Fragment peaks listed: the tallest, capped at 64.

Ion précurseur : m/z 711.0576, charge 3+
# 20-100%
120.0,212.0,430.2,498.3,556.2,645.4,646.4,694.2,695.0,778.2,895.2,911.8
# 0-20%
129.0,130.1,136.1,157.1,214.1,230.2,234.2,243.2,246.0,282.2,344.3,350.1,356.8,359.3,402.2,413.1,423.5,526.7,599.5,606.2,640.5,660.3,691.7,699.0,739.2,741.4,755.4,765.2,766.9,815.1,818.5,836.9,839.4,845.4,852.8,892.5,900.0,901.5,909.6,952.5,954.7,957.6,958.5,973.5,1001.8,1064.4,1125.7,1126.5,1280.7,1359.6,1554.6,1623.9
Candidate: ASALSFPAPPSRPLPPDPVSK (confident)
Calculated monoisotopic mass: 2130.1473 Da
Error: +1.7 ppm
Bond coverage: 9 of 20
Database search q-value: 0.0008
Source protein: Disintegrin and metalloproteinase domain-containing protein 15 (ADAM15, Q13444)
Position in protein: 761-781
Protein's organism: Homo sapiens
Ions assigned: 234.2 is y2 | 739.2 is y7 | 645.4 is y12++ | 694.2 is y13++ | 778.2 is y15++ | 895.2 is y17++ | 230.2 is b3 | 640.5 is b13++ | 900.0 is b18++ | 129.0 is y1-H2O | 130.1 is y1-NH3 | 212.0 is b3-H2O | 402.2 is a5 | 430.2 is y4 or b5 | 120.0 is imm(F)

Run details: Sample organism: Homo sapiens. Digestion: trypsin. Mass spectrometer Orbitrap Eclipse, fragmentation HCD. MS2 resolution: low (0.5 m/z tolerance).